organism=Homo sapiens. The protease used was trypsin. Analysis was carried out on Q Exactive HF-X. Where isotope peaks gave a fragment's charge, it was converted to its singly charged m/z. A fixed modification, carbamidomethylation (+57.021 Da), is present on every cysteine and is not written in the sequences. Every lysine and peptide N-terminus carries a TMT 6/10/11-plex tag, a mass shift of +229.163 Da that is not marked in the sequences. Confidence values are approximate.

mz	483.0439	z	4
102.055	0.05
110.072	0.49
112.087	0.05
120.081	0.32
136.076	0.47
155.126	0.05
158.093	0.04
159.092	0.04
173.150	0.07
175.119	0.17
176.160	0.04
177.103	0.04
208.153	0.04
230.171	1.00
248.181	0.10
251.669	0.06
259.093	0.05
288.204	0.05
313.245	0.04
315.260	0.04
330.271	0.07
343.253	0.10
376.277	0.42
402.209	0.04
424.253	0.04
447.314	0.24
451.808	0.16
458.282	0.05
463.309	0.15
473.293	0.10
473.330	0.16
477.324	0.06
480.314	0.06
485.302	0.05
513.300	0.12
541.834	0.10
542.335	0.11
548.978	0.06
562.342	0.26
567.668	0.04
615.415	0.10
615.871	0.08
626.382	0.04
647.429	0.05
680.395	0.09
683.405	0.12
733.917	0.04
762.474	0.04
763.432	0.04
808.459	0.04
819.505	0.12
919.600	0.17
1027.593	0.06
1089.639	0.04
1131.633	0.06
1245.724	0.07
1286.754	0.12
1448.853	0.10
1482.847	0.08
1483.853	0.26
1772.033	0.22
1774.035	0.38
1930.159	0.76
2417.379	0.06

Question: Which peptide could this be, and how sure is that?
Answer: RGSLGFYKDAK [99%]

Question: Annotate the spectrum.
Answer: 230.171 = tag ion, 136.076 = imm. Y, 376.277 = y1, 120.081 = imm. F, 562.342 = y3, 447.314 = y2, 919.600 = y4, 683.405 = b5-NH3, 1286.754 = y7, 513.300 = b3-NH3, 542.335 = y5²⁺ isotope, 541.834 = y5²⁺, 1482.847 = b9, 112.087 = imm. R-NH3, 626.382 = b4-NH3, 424.253 = b6²⁺

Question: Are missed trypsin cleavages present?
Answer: The missed-cleavage count is 2, with no cut after R1 and K8.

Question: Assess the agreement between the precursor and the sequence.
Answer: The m/z calculates to 483.0436, so the error is +0.7 ppm.

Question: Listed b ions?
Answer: b6 and b9.